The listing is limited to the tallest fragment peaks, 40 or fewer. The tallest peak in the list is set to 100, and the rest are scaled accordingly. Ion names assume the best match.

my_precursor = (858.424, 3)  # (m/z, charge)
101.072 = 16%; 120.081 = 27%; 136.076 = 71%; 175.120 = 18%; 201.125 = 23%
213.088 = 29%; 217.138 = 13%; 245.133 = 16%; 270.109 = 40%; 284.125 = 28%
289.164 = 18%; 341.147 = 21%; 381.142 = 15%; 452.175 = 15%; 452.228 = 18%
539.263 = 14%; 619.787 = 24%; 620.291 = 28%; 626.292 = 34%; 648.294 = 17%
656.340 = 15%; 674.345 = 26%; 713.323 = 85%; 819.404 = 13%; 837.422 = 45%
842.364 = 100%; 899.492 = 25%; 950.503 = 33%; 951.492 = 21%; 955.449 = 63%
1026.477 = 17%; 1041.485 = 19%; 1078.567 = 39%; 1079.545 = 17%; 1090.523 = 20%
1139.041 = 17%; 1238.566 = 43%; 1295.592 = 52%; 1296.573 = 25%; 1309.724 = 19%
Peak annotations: [(175.120, "y1"), (289.164, "y3"), (452.228, "y4"), (539.263, "y5"), (626.292, "y6"), (713.323, "y7"), (842.364, "y8"), (955.449, "y9"), (1026.477, "y10"), (1238.566, "y12"), (619.787, "y12^2"), (1295.592, "y13"), (648.294, "y13^2"), (1041.485, "y20^2"), (201.125, "b2"), (213.088, "int PD"), (270.109, "int GPD"), (284.125, "int PDA"), (341.147, "int GPDA"), (101.072, "imm(Q)"), (136.076, "imm(Y)"), (620.291, "y12^2 13C")]
Assignment: ISPPPPPSTYLQGPDALESSSYGGR
Estimated probability: 99%
Next best: none in contention
Calculated monoisotopic mass: 2572.2445 Da
Matched intensity: 66%
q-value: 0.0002
Neutral mass: 2572.250 Da

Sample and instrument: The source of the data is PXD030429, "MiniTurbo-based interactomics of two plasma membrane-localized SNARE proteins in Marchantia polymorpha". Organism of origin: Marchantia polymorpha. The enzyme used for digestion was trypsin. Run on Q Exactive, fragmented with HCD.